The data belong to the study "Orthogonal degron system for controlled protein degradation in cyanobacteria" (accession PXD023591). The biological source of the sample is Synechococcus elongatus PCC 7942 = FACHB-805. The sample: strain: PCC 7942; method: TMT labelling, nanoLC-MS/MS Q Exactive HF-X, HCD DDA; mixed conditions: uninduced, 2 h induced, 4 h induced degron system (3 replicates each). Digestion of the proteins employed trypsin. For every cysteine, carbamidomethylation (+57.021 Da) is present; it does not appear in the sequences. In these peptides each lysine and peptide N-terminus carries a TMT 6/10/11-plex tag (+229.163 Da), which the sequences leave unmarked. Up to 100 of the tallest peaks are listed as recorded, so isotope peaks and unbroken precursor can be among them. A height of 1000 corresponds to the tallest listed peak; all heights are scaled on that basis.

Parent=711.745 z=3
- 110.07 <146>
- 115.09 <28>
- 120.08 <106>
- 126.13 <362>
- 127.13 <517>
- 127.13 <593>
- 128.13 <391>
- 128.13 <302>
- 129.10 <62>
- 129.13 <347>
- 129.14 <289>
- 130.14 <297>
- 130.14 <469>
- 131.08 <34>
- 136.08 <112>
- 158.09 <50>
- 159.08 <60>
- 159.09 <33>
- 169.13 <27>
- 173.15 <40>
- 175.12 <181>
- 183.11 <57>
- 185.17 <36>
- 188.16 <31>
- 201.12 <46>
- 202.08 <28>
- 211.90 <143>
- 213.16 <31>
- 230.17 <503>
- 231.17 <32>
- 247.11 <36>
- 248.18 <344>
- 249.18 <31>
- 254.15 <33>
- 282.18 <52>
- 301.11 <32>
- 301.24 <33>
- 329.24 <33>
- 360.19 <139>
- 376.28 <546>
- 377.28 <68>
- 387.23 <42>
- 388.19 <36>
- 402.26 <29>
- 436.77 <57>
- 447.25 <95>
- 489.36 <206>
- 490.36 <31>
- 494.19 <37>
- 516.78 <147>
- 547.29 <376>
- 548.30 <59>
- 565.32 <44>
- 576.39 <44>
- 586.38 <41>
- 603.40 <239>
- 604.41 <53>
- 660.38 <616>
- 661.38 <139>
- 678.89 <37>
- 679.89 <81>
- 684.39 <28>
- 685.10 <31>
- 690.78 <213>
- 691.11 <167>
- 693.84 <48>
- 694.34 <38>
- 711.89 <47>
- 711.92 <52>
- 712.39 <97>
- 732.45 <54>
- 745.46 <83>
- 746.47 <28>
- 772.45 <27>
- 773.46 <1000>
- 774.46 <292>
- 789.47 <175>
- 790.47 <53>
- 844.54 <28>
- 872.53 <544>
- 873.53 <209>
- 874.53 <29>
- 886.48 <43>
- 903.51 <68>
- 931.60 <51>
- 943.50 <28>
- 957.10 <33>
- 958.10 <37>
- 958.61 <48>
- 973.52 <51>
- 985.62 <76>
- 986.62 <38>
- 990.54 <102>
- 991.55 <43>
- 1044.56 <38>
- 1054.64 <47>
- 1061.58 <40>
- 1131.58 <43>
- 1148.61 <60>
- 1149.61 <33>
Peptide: TTDLLVISASNGENLK (confident)
PTMs: only the fixed ones
Intensity explained: 75%
From protein: NADPH-dependent FMN reductase-like domain-containing protein (Synpcc7942_1375, Q31NG4)
Organism: Synechococcus elongatus
Precursor neutral mass: 2132.213 Da
Order not shown by the fragments: T1-D3
Peak assignments: 126.13 is reporter | 127.13 is reporter | 127.13 is reporter | 128.13 is reporter | 128.13 is reporter | 129.13 is reporter | 129.14 is reporter | 130.14 is reporter | 130.14 is reporter | 131.08 is int(SA-CO) | 159.08 is int(SA) | 183.11 is int(IS-H2O) | 185.17 is int(LV-CO) | 201.12 is int(IS) | 202.08 is int(SN) | 213.16 is int(LV) | 230.17 is whole tag | 231.17 is whole tag+i | 301.11 is int(NGE) | 376.28 is y1 | 377.28 is y1+i | 489.36 is y2 | 490.36 is y2+i | 547.29 is b3 | 548.30 is b3+i | 586.38 is y3-NH3 | 603.40 is y3 | 604.41 is y3+i | 660.38 is b4 | 661.38 is b4+i | 732.45 is y4 | 745.46 is a5 | 746.47 is a5+i | 773.46 is b5 | 774.46 is b5+i | 789.47 is y5 | 790.47 is y5+i | 844.54 is a6 | 872.53 is b6 | 873.53 is b6+i | 874.53 is b6+2i | 886.48 is y6-NH3 | 903.51 is y6 | 973.52 is y7-NH3 | 985.62 is b7 | 986.62 is b7+i | 990.54 is y7 | 991.55 is y7+i | 1044.56 is y8-NH3 | 1054.64 is b8-H2O | 1061.58 is y8 | 1131.58 is y9-NH3 | 1148.61 is y9 | 1149.61 is y9+i